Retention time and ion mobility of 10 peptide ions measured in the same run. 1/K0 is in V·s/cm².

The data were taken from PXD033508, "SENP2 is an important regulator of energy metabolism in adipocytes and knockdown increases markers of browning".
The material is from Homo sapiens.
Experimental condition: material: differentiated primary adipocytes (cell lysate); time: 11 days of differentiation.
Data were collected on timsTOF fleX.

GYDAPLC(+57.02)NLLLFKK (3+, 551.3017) RT 59.2 min; 1/K0 = 0.808
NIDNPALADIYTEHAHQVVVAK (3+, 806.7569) RT 36.9 min; 1/K0 = 0.998
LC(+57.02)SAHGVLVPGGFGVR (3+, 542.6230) RT 34.6 min; 1/K0 = 0.780
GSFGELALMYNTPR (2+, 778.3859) RT 53.7 min; 1/K0 = 1.079
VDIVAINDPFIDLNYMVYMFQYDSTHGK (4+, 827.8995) RT 80.8 min; 1/K0 = 0.964
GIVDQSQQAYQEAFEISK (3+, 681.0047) RT 48.5 min; 1/K0 = 0.896
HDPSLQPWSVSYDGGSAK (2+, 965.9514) RT 31.4 min; 1/K0 = 1.102
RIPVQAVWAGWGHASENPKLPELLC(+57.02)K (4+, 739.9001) RT 53.4 min; 1/K0 = 0.958
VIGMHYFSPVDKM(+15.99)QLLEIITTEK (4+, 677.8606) RT 63.1 min; 1/K0 = 0.857
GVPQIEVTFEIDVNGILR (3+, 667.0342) RT 79.9 min; 1/K0 = 0.890